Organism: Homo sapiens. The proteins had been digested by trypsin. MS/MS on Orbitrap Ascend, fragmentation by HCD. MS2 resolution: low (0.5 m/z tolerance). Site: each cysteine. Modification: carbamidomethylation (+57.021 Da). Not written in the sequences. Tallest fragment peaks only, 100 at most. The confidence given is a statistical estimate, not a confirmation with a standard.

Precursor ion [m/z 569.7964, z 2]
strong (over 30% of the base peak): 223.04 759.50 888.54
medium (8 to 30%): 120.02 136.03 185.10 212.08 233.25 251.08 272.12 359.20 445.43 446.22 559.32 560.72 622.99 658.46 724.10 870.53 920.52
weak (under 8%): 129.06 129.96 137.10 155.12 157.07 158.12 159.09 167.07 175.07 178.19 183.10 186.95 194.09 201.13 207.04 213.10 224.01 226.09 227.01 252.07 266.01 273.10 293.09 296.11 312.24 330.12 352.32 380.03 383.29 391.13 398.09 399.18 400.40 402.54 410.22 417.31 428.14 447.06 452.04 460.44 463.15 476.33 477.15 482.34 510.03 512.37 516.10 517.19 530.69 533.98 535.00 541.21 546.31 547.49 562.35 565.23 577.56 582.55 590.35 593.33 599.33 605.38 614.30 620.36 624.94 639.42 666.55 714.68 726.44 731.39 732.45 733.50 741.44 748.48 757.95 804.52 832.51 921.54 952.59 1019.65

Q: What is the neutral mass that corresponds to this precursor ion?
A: 1137.578 Da = 2 × (m/z − 1.00728).

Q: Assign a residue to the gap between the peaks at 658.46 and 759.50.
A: Measured gap 101.04 versus residue mass 101.05: a match to threonine (T).

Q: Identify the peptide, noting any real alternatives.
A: SYETVLSFGK(+8.01)
Confidence: very strong, 99%

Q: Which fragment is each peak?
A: 120.02 [imm(F)], 136.03 [imm(Y)], 155.12 [y1], 194.09 [y2-H2O], 212.08 [y2], 223.04 [a2], 251.08 [b2], 359.20 [y3], 446.22 [y4], 447.06 [y4 isotope], 463.15 [b4-H2O], 559.32 [y5], 560.72 [precursor-H2O^2], 658.46 [y6], 741.44 [y7-H2O], 759.50 [y7], 870.53 [y8-H2O], 888.54 [y8]

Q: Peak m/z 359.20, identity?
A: m/z 359.20 corresponds to y3, i.e. the last 3 residues (FGK), charge 1+.

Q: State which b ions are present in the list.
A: b2.